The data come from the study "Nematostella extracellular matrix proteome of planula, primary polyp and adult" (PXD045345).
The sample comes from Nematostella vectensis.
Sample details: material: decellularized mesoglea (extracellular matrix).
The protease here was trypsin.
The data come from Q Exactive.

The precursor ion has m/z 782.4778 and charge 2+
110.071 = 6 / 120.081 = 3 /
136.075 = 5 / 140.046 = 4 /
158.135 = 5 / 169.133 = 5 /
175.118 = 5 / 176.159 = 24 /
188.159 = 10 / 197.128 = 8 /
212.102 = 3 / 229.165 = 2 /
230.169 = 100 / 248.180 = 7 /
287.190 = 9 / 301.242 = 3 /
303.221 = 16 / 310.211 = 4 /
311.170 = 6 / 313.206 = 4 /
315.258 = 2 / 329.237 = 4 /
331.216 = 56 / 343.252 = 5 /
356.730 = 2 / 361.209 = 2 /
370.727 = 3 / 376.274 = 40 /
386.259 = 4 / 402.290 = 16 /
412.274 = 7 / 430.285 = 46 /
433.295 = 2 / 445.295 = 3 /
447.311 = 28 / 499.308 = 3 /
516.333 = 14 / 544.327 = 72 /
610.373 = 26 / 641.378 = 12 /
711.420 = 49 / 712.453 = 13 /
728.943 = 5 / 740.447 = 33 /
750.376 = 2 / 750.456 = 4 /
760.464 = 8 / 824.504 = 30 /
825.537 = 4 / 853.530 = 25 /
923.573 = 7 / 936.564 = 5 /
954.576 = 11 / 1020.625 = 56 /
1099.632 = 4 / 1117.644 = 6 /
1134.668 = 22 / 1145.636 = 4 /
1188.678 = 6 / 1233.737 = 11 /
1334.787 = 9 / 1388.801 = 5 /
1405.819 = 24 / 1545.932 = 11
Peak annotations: y1 +K(tmt) at 376.274; y2 +A at 447.311; y3 +Y at 610.373; y4 +T at 711.420; y5 +I at 824.504; y6 +V at 923.573; y7 +P at 1020.625; y8 +N at 1134.668; y9 +V at 1233.737; b1 +(tmt)-T at 331.216; b2 +V at 430.285; b3 +N at 544.327; b4 +P at 641.378; b5 +V at 740.447; b6 +I at 853.530; b7 +T at 954.576; b8 +Y at 1117.644; b9 +A at 1188.678; b2-H2O at 412.274; b7-H2O at 936.564; b8-H2O at 1099.632; a1 at 303.221; a2 at 402.290; a3 at 516.333; a5 at 712.453; a6 at 825.537; PV-CO internal at 169.133; PV internal at 197.128; NP internal at 212.102; PVI internal at 310.211; VNP internal at 311.170; immonium Y at 136.075; whole tag at 230.169
Interpretation: (tmt)-TVNPVITYAK(tmt), confident
Molecular formula: C67[13C]8H124N14[15N]2O19
Precursor mass error: -1.7 ppm
Share of listed intensity explained: 80%
Cleavages seen: 9 of 9
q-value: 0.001
Protein match: Serine/threonine-protein kinase TOR (NEMVEDRAFT_v1g162805, A7RU99)
Protein positions: 1802-1811
Observed mass: 1562.941 Da
Stretches of unproven order: none